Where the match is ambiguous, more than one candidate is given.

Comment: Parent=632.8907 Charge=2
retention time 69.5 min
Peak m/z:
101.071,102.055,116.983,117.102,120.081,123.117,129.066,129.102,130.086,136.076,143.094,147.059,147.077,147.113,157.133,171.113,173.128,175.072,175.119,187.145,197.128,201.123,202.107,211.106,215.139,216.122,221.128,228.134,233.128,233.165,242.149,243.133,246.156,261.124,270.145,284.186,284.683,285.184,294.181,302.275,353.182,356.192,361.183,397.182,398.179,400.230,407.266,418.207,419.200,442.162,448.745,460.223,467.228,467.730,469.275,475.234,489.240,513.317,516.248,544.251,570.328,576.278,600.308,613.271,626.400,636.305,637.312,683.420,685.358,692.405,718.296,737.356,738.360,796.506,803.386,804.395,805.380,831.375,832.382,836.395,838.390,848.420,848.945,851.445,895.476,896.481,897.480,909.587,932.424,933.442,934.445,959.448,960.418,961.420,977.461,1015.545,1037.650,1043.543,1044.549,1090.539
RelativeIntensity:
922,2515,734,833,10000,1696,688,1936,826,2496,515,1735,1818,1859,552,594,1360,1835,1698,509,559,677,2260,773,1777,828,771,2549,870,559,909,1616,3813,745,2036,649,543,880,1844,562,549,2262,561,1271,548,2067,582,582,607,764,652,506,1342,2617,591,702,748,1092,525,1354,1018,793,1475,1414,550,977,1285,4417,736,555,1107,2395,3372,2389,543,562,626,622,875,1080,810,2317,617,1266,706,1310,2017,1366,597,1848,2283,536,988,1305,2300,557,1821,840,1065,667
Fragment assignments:
- y1, 175.119
- y4, 400.230
- y5, 513.317
- y6, 626.400
- y7, 683.420
- y8, 796.506
- y9, 909.587
- y10, 1037.650
- b2, 228.134
- b3, 356.192
- b4, 469.275
- b2-NH3, 211.106
- immonium Q, 101.071
Top candidate: VQQLLGILPAGR
How sure: 99%
Modified residues: none | Formula: C57H101N17O15 | Calculated mass: 1263.7663 Da | Explained intensity: 17% | Cleavages seen: 8 of 11 | Protein's organism: Ectocarpus siliculosus | Order not shown by the fragments: V1-Q2, P9-G11
Likely also present: SSLEYDYLFK (2+, m/z 632.81): y1 147.113, b2 175.072, y2 294.181, y3 407.266, y4 570.328, y5 685.358, y6 848.420, y7 977.461, y8 1090.539

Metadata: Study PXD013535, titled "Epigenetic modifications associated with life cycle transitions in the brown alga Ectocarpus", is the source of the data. The material is from Ectocarpus siliculosus. The peptides result from digestion with trypsin. Instrument = Q Exactive HF-X; fragmentation = HCD.